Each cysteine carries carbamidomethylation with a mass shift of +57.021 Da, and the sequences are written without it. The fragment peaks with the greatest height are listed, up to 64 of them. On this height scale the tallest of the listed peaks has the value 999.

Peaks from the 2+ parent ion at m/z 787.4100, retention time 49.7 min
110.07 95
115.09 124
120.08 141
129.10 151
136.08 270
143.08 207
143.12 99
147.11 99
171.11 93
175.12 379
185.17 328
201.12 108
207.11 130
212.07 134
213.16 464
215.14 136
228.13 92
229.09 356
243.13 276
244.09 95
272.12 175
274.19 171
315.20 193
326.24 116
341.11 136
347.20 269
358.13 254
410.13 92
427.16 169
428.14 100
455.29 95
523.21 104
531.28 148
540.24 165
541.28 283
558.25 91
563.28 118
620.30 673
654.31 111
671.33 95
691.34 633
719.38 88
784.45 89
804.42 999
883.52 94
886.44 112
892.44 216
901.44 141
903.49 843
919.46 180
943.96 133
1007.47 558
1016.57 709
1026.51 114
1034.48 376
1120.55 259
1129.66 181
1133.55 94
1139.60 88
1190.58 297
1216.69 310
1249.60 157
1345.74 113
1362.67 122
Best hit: NNESLLVLAGTDTAR (prob. 0.99)
Calculated mass: 1572.8107 Da
Explained intensity: 56%
Backbone bonds with an ion: 11 of 14
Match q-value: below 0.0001
Species: Frankia alni
Precursor neutral mass: 1572.805 Da
Order taken from the database: T11-D12, T13-A14
Ion assignments: 175.12: y1+, 185.17: int(LV-CO), 201.12: int(SL), 212.07: b2-NH3+, 213.16: int(LV), 229.09: b2+, 244.09: int(NE), 326.24: int(LLV), 341.11: b3-NH3+, 347.20: y3+, 358.13: b3+, 427.16: b4-H2O+, 428.14: b4-NH3+, 540.24: b5-H2O+, 558.25: b5+, 563.28: y5+, 620.30: y6+, 654.31: b6-NH3+, 671.33: b6+, 691.34: y7+, 804.42: y8+, 903.49: y9+, 1016.57: y10+, 1129.66: y11+, 1216.69: y12+, 1345.74: y13+

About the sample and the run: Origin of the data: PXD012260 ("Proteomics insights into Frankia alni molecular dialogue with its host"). The sample was obtained from Frankia alni ACN14a. Sample conditions: strain: ACN14a. The enzyme used for digestion was trypsin. The instrument used was Q Exactive.